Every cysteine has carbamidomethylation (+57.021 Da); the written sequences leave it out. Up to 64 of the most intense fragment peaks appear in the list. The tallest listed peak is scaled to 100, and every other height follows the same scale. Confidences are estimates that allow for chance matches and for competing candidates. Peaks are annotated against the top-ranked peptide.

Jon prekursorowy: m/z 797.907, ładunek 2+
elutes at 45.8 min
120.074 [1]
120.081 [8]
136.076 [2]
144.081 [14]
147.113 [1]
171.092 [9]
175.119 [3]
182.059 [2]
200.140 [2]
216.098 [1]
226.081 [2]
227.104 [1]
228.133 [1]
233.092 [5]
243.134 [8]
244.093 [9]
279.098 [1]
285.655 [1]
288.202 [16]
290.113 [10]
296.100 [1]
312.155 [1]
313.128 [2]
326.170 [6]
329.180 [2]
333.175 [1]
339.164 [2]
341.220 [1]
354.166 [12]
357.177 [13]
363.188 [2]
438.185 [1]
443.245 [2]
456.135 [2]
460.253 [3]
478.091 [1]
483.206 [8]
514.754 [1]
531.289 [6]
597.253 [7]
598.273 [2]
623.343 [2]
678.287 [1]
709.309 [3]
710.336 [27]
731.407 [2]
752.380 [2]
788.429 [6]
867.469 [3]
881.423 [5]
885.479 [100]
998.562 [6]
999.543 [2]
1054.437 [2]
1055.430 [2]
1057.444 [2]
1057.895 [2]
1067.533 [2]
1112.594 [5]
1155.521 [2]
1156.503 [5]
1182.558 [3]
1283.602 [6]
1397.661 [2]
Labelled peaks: 175.119 is y(1) | 288.202 is y(2) | 460.253 is y(4) | 531.289 is y(5) | 731.407 is y(7) | 788.429 is y(8) | 885.479 is y(9) | 443.245 is y(9)++ | 998.562 is y(10) | 1112.594 is y(11) | 354.166 is b(3) | 483.206 is b(4) | 597.253 is b(5) | 710.336 is b(6) | 867.469 is y(9)-H2O | 326.170 is a(3) | 200.140 is internal NL-CO | 216.098 is internal EN-CO | 226.081 is internal EN-H2O | 228.133 is internal NL | 243.134 is internal EL | 244.093 is internal EN | 329.180 is internal GSLA | 339.164 is internal LEN-H2O | 357.177 is internal LEN
Possible peptides:
1. [-17.0265]-QELENLPGSLAGDLR | 0.99
Mods: cyclisation to pyroglutamate on the N-terminus; Formula: C68H111N19O25; Calculated monoisotopic mass: 1593.7999 Da; Bonds covered: 10 of 14; Protein's organism: Homo sapiens; Observed mass: 1593.799 Da; Residues the ladder does not order: Q1-L3, S9-L10, G12-D13

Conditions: In terms of species, the sample is from Homo sapiens. Experimental condition: run type: fraction series; strain: Hep3B; material: cells; health: hepatocellular carcinoma; method: Q Exactive, data-dependent LC-MS/MS; fraction: fraction 3. Acquired with HCD fragmentation.